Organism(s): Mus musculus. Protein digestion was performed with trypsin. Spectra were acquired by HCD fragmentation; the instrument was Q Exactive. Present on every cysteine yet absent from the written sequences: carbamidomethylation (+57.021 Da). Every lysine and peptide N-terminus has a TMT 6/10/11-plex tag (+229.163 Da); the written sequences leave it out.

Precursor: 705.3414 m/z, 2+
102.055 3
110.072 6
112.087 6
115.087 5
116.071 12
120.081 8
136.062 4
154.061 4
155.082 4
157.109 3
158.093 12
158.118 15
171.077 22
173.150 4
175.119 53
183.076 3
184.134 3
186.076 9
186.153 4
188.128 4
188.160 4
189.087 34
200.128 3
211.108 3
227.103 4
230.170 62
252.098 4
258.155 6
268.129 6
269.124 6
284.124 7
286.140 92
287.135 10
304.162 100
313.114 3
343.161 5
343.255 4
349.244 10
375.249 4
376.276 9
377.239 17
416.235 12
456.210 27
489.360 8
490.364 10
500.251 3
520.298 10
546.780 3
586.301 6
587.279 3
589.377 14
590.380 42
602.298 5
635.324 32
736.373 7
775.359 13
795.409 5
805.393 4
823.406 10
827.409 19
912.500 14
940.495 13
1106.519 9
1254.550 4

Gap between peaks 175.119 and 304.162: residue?
The separation is 129.043, consistent with glutamate (E) at residue mass 129.043.

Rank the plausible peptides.
  FE(+14.02)DTSPADER	0.90

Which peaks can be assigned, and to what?
102.06 imm. E, 112.09 imm. R-NH3, 120.08 imm. F, 157.11 y1-H2O, 158.09 y1-NH3, 175.12 y1, 230.17 tag ion, 268.13 int. TSP-H2O, 284.12 int. PAD, 286.14 int. TSP, 287.14 y2-NH3, 304.16 y2, 349.24 a1, 377.24 b1, 520.30 b2, 587.28 y5, 635.32 b3, 736.37 b4, 775.36 y7, 795.41 a5, 805.39 b5-H2O, 823.41 b5, 1106.52 b8

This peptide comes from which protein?
Heat shock protein 75 kDa, mitochondrial (Trap1, Q9CQN1), residues 566 to 575.